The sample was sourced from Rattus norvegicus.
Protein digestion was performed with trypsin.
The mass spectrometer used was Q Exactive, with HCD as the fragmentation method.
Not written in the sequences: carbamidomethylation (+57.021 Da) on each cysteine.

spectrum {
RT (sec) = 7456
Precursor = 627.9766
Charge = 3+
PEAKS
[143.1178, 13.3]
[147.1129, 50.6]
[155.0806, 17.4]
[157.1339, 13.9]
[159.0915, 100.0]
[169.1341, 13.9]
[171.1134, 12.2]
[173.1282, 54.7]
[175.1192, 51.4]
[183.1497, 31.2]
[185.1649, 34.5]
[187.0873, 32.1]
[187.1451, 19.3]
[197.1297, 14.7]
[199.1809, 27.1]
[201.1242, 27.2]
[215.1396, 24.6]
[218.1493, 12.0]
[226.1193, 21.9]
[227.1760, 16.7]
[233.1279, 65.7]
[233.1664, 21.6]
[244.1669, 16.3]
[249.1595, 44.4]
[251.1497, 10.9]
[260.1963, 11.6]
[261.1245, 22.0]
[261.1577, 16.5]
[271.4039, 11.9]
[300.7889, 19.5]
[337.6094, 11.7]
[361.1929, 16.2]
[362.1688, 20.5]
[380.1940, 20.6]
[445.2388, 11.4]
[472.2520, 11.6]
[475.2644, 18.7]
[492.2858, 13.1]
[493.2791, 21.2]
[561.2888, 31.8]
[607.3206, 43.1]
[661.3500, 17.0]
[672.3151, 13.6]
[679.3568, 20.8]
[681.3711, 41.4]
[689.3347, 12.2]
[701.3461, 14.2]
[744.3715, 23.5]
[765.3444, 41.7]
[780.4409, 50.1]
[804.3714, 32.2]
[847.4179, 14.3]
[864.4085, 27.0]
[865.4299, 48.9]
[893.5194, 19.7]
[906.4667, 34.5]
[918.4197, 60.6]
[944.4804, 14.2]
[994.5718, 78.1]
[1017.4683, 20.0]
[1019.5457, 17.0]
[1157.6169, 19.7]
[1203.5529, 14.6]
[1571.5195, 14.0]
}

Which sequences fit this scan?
{"GPGPALWWVNDQGDEIK": "99%"}

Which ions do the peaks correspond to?
y1 147.1129 | b2 155.0806 | Imm-W 159.0915 | int GPA 226.1193 | y2 260.1963 | b5 380.1940 | b6-H2O 475.2644 | b6 493.2791 | y5 561.2888 | b7-H2O 661.3500 | y6-NH3 672.3151 | b7 679.3568 | y6 689.3347 | y7 804.3714 | b8-H2O 847.4179 | y15 2+ 864.4085 | b8 865.4299 | y8 918.4197 | y9 1017.4683 | y10 1203.5529

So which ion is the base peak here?
m/z 159.0915: Imm-W, the immonium ion of tryptophan.

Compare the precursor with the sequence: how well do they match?
The deviation from the calculated m/z of 627.9758 is +1.2 ppm.

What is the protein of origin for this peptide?
medium-chain acyl-CoA ligase (Acsm1, A0A0G2K125), residues 149 to 165 (shared; other genes: 1).